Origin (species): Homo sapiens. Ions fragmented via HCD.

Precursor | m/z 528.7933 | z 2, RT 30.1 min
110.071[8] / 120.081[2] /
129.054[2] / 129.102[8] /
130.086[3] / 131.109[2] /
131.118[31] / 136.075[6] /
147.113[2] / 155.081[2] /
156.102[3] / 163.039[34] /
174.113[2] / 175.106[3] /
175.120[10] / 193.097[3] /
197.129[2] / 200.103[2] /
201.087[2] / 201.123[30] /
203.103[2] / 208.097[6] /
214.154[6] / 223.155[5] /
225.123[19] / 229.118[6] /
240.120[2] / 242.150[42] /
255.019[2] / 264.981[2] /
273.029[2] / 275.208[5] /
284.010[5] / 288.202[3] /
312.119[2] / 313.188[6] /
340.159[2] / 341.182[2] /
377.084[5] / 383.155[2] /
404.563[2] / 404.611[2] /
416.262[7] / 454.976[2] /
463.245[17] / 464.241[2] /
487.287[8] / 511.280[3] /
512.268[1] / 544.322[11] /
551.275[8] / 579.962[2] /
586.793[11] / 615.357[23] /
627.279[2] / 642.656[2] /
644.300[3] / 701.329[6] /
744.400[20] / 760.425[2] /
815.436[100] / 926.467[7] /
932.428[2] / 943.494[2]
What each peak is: 175.120: y1, 200.103: internal QA, 201.087: internal AE, 214.154: a2, 225.123: b2-17, 242.150: b2, 288.202: y2, 313.188: b3, 416.262: y3, 463.245: y8-18^2, 544.322: y4, 615.357: y5, 744.400: y6, 815.436: y7, 926.467: y8-17, 943.494: y8
Leading candidate: LQAEAQQLR [good, 90%]
PTMs: none
Monoisotopic mass: 1055.5724 Da
Mass error: -0.3 ppm
Share of listed intensity explained: 53%
Bonds covered: 8 of 8
Precursor neutral mass: 1055.572 Da
Residues the ladder does not order: none